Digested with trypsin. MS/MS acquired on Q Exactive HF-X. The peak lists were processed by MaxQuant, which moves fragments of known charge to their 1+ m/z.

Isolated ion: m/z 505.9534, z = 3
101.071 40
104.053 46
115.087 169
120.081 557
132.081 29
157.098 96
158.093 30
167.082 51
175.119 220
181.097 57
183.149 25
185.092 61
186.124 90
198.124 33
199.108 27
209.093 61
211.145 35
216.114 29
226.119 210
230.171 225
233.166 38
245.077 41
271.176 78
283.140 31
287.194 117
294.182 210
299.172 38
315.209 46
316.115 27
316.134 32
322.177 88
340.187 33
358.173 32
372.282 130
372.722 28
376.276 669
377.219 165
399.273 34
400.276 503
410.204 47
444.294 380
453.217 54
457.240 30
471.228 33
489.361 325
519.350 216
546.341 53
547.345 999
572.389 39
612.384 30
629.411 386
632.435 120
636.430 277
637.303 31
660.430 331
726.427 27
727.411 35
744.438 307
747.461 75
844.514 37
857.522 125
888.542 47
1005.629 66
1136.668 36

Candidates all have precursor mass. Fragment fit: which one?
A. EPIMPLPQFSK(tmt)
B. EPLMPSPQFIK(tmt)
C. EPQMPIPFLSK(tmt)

B, peptide EPLMPSPQFIK(tmt). Matched b and y ions by option: 3 for A, 5 for B and 1 for C.

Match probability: 0.99
Marked peaks: 101.071: imm Q, 104.053: imm M, 120.081: imm F, 199.108: a(2), 209.093: b(2)-H2O, 230.171: whole tag, 316.134: int MPS, 322.177: b(3)-H2O, 340.187: b(3), 376.276: y(1), 410.204: int PSPQ, 453.217: b(4)-H2O, 471.228: b(4), 489.361: y(2), 636.430: y(3), 637.303: b(6)-H2O, 747.461: y(4)-NH3, 844.514: y(5)-NH3